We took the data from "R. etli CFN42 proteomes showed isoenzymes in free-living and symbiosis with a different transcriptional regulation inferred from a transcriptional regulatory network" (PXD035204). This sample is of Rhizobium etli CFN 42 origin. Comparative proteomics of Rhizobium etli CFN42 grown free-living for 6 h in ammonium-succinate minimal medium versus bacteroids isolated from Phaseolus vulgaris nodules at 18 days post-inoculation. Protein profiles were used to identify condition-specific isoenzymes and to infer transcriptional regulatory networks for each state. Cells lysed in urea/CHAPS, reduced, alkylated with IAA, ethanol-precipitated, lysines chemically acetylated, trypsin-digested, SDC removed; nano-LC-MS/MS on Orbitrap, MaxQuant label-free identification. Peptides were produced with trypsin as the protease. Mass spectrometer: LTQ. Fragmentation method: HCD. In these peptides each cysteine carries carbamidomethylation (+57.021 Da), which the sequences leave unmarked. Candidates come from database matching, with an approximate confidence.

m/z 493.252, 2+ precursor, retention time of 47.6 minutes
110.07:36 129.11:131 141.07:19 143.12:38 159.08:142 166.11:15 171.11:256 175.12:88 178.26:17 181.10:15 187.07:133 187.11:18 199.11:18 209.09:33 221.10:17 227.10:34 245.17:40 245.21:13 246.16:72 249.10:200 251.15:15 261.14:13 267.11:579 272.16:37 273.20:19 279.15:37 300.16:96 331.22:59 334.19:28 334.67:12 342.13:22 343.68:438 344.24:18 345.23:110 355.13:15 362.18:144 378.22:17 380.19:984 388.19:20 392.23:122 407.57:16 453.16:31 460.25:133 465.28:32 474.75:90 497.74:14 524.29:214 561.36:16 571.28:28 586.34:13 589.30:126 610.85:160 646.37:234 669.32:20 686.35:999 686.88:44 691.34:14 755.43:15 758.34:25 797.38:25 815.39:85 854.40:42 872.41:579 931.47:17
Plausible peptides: {"IGEPEDVAR": 0.99}
Elemental formula: C41H68N12O16; Calculated monoisotopic mass: 984.4876 Da; Share of listed intensity explained: 50%; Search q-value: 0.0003; Order not fixed by the main ion series: none
Fragment annotation:
y1: 175.12
y2: 246.16
y3: 345.23
y4: 460.25
y5: 589.30
y6: 686.35
y6^2: 343.68
y7: 815.39
y8: 872.41
b2: 171.11
b3: 300.16
y5-H2O: 571.28
y6-NH3: 669.32
y6-H2O^2: 334.67
y7-H2O: 797.38
y8-H2O: 854.40
a2: 143.12
a3: 272.16
internal GE-CO: 159.08
internal GE: 187.07
internal EP-CO: 199.11
internal EP-H2O: 209.09
internal EP: 227.10
internal PED: 342.13